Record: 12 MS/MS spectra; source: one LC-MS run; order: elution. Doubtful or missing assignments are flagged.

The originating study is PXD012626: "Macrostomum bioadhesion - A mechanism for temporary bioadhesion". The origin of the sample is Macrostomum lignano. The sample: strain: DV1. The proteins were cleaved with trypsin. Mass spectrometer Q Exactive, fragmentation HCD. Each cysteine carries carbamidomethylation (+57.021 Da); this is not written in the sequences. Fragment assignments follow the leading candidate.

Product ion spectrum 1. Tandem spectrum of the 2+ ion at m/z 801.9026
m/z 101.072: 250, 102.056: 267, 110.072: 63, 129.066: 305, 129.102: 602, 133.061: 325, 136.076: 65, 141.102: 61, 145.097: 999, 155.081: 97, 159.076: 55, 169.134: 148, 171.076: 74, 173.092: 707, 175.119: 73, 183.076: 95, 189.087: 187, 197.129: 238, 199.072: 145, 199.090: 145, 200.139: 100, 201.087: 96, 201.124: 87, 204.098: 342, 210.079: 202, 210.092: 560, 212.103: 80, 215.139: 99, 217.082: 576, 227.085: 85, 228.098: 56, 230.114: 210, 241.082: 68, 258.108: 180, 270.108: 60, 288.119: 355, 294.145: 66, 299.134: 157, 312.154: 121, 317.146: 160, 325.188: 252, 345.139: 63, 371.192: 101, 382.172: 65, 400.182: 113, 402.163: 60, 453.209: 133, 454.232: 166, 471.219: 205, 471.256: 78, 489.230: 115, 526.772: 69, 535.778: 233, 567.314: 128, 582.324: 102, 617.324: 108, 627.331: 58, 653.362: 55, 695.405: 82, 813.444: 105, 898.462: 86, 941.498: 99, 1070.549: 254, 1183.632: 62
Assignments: 133.061 is y2 | 204.098 is y3 | 173.092 is b2 | 230.114 is b3 | 317.146 is b4 | 489.230 is b6 | 617.324 is b7 | 813.444 is b9 | 941.498 is b10 | 471.256 is b10++ | 1070.549 is b11 | 535.778 is b11++ | 1183.632 is b12 | 402.163 is y5-H2O | 155.081 is b2-H2O | 212.103 is b3-H2O | 299.134 is b4-H2O | 400.182 is b5-H2O | 471.219 is b6-H2O | 526.772 is b11-H2O++ | 145.097 is a2 | 129.066 is AG internal | 169.134 is PV-CO internal | 171.076 is ST-H2O internal | 183.076 is EA-H2O internal | 189.087 is ST internal | 197.129 is PV internal | 199.072 is SE-H2O internal | 200.139 is AK internal | 201.087 is EA internal | 201.124 is IS internal | 217.082 is SE internal | 258.108 is QE internal | 270.108 is SEA-H2O internal | 288.119 is SEA internal | 325.188 is PVQ internal | 345.139 is SEAG internal | 371.192 is QEI internal | 454.232 is PVQE internal | 567.314 is PVQEI internal | 101.072 is immonium Q | 102.056 is immonium E
Best match: TAGSTAKPVQEISEAGG
Match confidence: 99%
Other possibilities: none

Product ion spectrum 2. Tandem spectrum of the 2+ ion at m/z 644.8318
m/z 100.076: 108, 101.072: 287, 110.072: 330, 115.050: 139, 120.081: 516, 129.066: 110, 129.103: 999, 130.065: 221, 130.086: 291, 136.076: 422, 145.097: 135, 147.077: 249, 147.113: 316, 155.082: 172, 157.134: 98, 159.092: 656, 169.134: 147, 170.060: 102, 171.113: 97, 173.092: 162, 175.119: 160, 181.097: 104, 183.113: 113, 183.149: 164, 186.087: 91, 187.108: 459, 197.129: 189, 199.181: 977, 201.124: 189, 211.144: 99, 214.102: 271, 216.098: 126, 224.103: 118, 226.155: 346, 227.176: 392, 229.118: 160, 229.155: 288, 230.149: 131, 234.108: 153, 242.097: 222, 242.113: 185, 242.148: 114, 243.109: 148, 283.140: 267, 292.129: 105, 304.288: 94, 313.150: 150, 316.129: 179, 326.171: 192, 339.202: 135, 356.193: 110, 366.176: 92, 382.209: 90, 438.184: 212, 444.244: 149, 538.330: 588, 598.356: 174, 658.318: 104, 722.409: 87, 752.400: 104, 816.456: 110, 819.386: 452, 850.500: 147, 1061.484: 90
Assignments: 147.113 is y1 | 438.184 is y3 | 819.386 is y7 | 1061.484 is y10 | 227.176 is b2 | 129.103 is y1-H2O | 130.086 is y1-NH3 | 199.181 is a2 | 101.072 is immonium Q
Best match: LLGGQPGQVCMK isolated at M+1
Match confidence: 65%
Other possibilities: another sequence or form, 35%

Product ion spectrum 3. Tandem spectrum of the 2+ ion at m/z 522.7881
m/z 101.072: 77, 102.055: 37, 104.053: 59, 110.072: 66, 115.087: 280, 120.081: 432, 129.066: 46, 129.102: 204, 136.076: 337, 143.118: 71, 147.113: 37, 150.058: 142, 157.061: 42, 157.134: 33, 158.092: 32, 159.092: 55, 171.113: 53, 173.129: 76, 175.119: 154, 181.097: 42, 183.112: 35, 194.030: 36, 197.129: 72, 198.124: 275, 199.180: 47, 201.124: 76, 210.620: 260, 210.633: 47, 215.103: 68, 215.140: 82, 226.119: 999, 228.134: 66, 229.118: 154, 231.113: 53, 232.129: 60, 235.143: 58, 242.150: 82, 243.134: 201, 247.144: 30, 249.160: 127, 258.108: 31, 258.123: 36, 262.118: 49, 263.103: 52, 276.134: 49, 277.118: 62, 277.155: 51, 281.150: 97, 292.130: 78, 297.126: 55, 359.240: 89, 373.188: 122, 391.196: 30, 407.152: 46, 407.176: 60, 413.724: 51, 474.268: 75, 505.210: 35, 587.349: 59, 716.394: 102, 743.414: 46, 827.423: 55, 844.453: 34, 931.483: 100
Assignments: 175.119 is y1 | 359.240 is y3 | 474.268 is y4 | 587.349 is y5 | 716.394 is y6 | 844.453 is y7 | 931.483 is y8 | 201.124 is b2 | 158.092 is y1-NH3 | 827.423 is y7-NH3 | 413.724 is y7-H2O++ | 183.112 is b2-H2O | 173.129 is a2 | 101.072 is immonium Q | 102.055 is immonium E
Best match: LSQELDALR
Match confidence: 90%
Other possibilities: none

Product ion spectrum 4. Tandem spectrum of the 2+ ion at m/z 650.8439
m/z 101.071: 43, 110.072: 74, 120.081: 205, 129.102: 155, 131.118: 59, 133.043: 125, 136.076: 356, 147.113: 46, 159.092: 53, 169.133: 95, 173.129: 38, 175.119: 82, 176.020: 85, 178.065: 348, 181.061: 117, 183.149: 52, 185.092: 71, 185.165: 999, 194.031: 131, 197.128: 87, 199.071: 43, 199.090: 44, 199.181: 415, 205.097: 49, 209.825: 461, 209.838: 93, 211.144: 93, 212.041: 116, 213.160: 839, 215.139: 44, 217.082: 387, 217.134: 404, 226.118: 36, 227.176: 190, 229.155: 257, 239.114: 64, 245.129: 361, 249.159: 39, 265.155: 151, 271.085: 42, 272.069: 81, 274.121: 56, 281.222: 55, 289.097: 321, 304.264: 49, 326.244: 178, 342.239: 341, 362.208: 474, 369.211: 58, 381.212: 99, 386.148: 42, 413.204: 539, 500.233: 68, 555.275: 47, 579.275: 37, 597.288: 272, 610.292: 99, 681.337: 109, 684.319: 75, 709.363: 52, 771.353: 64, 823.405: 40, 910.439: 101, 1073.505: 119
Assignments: 175.119 is y1 | 610.292 is y5 | 709.363 is y6 | 823.405 is y7 | 910.439 is y8 | 1073.505 is y9 | 227.176 is b2 | 199.181 is a2 | 136.076 is immonium Y
Best match: ILYSNVSNYAR isolated at M+1
Match confidence: 65%
Other possibilities: another sequence or form, 35%

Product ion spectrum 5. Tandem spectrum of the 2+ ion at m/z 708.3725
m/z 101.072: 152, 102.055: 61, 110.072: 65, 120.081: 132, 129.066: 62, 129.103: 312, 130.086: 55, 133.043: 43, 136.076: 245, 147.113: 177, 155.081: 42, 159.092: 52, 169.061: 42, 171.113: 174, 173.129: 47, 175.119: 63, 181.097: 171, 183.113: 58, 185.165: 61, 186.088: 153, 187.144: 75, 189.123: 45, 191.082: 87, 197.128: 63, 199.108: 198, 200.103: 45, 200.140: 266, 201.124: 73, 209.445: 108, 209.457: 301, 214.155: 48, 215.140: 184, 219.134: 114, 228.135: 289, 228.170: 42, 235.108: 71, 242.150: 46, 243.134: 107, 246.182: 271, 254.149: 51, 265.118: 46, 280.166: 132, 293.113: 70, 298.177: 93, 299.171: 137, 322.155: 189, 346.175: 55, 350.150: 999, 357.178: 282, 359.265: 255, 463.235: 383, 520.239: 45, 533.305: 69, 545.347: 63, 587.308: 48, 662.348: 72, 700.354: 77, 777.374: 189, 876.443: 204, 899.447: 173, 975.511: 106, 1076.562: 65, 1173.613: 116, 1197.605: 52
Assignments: 219.134 is y2 | 700.354 is b6 | 899.447 is b8 | 1197.605 is b11 | 201.124 is y2-H2O | 101.072 is immonium Q | 102.055 is immonium E
Best match: KLEEAEAQLGQLS
Match confidence: 65%
Other possibilities: another sequence or form, 35%

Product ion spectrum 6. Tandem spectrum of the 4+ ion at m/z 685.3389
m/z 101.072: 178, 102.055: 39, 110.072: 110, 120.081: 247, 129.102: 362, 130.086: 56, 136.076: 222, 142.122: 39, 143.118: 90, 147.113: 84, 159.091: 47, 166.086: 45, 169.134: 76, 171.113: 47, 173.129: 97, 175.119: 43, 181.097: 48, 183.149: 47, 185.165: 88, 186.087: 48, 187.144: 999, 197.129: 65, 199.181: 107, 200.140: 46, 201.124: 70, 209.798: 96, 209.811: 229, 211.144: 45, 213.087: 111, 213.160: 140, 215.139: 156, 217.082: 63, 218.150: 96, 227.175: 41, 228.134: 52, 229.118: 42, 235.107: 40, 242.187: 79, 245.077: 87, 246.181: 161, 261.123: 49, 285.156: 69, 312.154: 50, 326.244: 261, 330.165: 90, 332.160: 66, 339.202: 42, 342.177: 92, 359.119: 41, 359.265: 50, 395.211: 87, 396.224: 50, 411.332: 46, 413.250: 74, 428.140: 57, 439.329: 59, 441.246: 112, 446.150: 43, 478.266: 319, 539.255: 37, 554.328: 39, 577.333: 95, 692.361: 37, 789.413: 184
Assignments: 147.113 is y1 | 218.150 is y2 | 478.266 is y4 | 577.333 is y5 | 692.361 is y6 | 789.413 is y7 | 395.211 is y7++ | 215.139 is b2 | 330.165 is b3 | 129.102 is y1-H2O | 130.086 is y1-NH3 | 200.140 is y2-H2O | 201.124 is y2-NH3 | 197.129 is b2-H2O | 312.154 is b3-H2O | 187.144 is a2 | 143.118 is IG-CO internal | 171.113 is IG internal | 183.149 is LP-CO internal | 211.144 is LP internal | 213.087 is PD internal | 217.082 is SE internal | 229.118 is LD internal | 235.107 is YA internal | 245.077 is DE internal | 261.123 is PY internal | 332.160 is PYA internal | 359.119 is DEN internal | 446.150 is DENS internal | 101.072 is immonium Q | 102.055 is immonium E | 110.072 is immonium H | 120.081 is immonium F | 136.076 is immonium Y
Best match: TLDENSIGSEHKFYQSLPDVPYAK
Match confidence: 90%
Other possibilities: none

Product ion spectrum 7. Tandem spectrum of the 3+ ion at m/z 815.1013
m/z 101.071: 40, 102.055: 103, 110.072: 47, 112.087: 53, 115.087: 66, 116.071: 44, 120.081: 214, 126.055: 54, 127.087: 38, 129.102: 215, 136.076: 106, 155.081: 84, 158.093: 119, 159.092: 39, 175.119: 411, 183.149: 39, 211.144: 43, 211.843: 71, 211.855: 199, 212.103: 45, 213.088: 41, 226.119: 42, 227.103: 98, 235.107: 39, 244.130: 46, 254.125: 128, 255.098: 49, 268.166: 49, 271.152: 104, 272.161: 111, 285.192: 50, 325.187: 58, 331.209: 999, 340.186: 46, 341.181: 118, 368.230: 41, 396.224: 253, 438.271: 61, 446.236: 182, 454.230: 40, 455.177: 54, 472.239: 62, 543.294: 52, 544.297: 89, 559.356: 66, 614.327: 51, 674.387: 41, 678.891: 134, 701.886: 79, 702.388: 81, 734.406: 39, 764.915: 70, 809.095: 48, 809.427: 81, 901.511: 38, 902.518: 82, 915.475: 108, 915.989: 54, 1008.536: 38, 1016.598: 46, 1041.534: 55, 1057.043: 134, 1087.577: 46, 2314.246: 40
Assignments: 175.119 is y1 | 331.209 is y3 | 446.236 is y4 | 915.475 is y8 | 701.886 is y12++ | 271.152 is b2 | 614.327 is b5 | 1041.534 is b9 | 764.915 is b13++ | 1057.043 is b18++ | 158.093 is y1-NH3 | 254.125 is b2-NH3 | 809.095 is precursor-H2O+++ | 809.427 is precursor-NH3+++ | 101.071 is immonium Q | 102.055 is immonium E | 112.087 is immonium R-NH3 | 120.081 is immonium F | 702.388 is y12++ isotope
Best match: NRLTEGQLEAFLRPCIVN[Deamidated]GVR
Match confidence: 90%
Other possibilities: none

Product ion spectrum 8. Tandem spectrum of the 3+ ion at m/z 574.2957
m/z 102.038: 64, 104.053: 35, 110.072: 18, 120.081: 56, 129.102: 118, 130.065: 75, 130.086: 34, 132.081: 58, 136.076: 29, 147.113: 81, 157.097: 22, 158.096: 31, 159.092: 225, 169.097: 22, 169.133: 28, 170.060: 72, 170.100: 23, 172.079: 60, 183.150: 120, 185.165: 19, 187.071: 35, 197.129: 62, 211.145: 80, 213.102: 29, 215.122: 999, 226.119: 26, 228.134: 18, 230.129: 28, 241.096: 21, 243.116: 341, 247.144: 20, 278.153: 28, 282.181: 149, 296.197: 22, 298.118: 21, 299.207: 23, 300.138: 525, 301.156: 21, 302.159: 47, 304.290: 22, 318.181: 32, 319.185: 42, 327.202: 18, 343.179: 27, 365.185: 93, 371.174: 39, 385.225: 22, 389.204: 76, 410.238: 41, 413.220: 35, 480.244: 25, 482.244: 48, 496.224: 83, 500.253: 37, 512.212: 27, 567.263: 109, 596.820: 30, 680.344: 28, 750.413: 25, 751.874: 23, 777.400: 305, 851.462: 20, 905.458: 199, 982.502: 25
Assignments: 147.113 is y1 | 480.244 is y4 | 750.413 is y7 | 851.462 is y8 | 982.502 is y9 | 596.820 is y11++ | 129.102 is y1-H2O | 130.086 is y1-NH3 | 230.129 is a2 | 104.053 is immonium M | 120.081 is immonium F | 159.092 is immonium W
Best match: WAGVDPLMTAAKDFAK
Match confidence: 90%
Other possibilities: none

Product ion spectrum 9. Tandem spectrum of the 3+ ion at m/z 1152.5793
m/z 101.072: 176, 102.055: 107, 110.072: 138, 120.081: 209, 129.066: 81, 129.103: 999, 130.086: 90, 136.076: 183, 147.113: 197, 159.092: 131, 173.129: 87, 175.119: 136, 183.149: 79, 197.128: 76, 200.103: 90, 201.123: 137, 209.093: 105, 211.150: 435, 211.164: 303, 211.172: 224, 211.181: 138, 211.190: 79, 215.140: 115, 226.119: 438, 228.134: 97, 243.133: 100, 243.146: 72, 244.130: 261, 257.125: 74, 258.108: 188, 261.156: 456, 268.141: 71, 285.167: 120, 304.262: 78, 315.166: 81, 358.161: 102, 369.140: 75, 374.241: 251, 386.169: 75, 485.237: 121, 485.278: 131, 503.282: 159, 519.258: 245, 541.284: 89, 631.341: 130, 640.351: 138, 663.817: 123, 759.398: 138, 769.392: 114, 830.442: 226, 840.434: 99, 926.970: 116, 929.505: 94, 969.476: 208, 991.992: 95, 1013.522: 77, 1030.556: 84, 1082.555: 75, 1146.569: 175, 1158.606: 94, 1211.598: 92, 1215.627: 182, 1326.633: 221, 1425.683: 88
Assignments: 147.113 is y1 | 261.156 is y2 | 374.241 is y3 | 503.282 is y4 | 631.341 is y5 | 759.398 is y6 | 830.442 is y7 | 929.505 is y8 | 1030.556 is y9 | 1158.606 is y11 | 1215.627 is y12 | 285.167 is b2 | 541.284 is b4 | 640.351 is b5 | 769.392 is b6 | 840.434 is b7 | 969.476 is b8 | 485.237 is b8++ | 1082.555 is b9 | 1211.598 is b10 | 1326.633 is b11 | 663.817 is b11++ | 1425.683 is b12 | 926.970 is b16++ | 129.103 is y1-H2O | 130.086 is y1-NH3 | 243.146 is y2-H2O | 244.130 is y2-NH3 | 485.278 is y4-H2O | 1013.522 is y9-NH3 | 268.141 is b2-NH3 | 101.072 is a1 | 129.066 is GA internal | 173.129 is TV-CO internal | 200.103 is AQ internal | 201.123 is TV internal | 215.140 is EL-CO internal | 228.134 is QV internal | 243.133 is EL internal | 257.125 is QQ internal | 258.108 is EQ internal | 315.166 is ADK internal | 358.161 is LED internal | 386.169 is QQE internal | 102.055 is immonium E
Best match: QRQQVEAELEDVADKLEEQGGATVAQQELNK isolated at M+2
Match confidence: 99%
Other possibilities: none

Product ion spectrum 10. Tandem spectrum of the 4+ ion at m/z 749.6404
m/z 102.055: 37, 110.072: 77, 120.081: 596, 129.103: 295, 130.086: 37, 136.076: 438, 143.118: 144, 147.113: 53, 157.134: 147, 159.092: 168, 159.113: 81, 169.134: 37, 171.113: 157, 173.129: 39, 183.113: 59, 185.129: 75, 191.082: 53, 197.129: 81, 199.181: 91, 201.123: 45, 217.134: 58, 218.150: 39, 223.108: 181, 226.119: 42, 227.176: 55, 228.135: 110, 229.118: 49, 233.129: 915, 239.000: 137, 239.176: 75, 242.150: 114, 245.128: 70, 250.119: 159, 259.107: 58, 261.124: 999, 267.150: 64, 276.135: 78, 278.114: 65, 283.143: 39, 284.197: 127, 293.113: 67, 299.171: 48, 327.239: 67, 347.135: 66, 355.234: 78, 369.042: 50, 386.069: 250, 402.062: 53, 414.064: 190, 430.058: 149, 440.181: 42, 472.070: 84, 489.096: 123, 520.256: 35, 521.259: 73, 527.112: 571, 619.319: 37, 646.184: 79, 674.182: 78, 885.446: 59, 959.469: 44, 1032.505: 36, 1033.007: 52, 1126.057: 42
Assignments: 147.113 is y1 | 218.150 is y2 | 619.319 is y5 | 885.446 is y15++ | 1032.505 is y17++ | 171.113 is b2 | 284.197 is b3 | 355.234 is b4 | 129.103 is y1-H2O | 130.086 is y1-NH3 | 201.123 is y2-NH3 | 143.118 is a2 | 327.239 is a4 | 242.150 is GLA internal | 299.171 is ALN internal | 440.181 is FYE internal | 102.055 is immonium E | 120.081 is immonium F | 136.076 is immonium Y | 1033.007 is y17++ isotope
Best match: LGLALNYSVFFYEIKSESDKACQLAK isolated at M+1
Match confidence: 90%
Other possibilities: none

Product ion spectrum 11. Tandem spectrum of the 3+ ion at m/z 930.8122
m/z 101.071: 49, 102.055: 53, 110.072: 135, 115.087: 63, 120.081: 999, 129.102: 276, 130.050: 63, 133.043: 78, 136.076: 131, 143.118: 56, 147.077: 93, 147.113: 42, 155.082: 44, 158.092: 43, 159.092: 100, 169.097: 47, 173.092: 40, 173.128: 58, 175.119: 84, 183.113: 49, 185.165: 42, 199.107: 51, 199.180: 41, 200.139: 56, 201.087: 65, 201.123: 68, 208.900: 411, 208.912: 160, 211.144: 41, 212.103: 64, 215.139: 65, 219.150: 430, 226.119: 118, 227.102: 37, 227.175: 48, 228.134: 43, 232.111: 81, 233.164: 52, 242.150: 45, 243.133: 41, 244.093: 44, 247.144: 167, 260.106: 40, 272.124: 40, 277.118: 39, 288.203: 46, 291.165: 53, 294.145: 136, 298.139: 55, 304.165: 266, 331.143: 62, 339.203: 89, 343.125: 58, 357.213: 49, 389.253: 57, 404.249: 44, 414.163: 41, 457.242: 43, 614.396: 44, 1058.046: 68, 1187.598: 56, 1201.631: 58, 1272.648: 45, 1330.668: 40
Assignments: 175.119 is y1 | 288.203 is y2 | 614.396 is y5 | 1201.631 is y10 | 1330.668 is y11 | 247.144 is b2 | 304.165 is b3 | 158.092 is y1-NH3 | 219.150 is a2 | 272.124 is EAA internal | 331.143 is GLC internal | 101.071 is immonium Q | 102.055 is immonium E | 120.081 is immonium F | 133.043 is immonium C(cam)
Best match: FVGLCVEAAAELAKEGIQCEVLNLR isolated at M+1
Match confidence: 30%
Other possibilities: FVGLCVEAAAELAKEGIQ[Deamidated]CEVLNLR, 25%; another sequence or form, 45%

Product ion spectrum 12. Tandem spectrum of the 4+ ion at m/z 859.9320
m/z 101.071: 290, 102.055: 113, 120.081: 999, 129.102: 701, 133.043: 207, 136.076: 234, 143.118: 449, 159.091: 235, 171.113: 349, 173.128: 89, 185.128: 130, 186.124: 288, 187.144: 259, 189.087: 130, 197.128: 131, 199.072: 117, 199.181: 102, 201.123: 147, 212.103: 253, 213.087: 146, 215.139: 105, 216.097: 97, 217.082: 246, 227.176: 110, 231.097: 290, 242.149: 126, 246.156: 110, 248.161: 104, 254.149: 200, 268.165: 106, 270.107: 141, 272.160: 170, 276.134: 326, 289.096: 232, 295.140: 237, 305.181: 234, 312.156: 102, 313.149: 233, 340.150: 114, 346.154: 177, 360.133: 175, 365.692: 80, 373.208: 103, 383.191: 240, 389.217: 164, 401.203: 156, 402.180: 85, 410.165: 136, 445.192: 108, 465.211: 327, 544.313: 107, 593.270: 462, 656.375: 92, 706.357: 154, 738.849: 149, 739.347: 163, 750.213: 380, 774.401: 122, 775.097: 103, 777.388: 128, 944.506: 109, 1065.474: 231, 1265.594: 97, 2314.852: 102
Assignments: 248.161 is y2 | 305.181 is y3 | 465.211 is y4 | 593.270 is y6 | 706.357 is y7 | 777.388 is y8 | 1065.474 is y10 | 1265.594 is y12 | 738.849 is y14++ | 171.113 is b2 | 272.160 is b3 | 401.203 is b4 | 944.506 is b9 | 102.055 is y1-H2O | 254.149 is b3-H2O | 383.191 is b4-H2O | 143.118 is a2 | 373.208 is a4 | 242.149 is ALG internal | 268.165 is GPI internal | 289.096 is GAC internal | 295.140 is PNT-H2O internal | 313.149 is PNT internal | 346.154 is CGK internal | 360.133 is CQA internal | 389.217 is IFQ internal | 402.180 is LGAC internal | 445.192 is SELD internal | 101.071 is immonium Q | 120.081 is immonium F | 133.043 is immonium C(cam) | 136.076 is immonium Y | 739.347 is y14++ isotope
Best match: AVTEYGPIIFQLLASELDPNTVCQALGACGKT
Match confidence: 90%
Other possibilities: none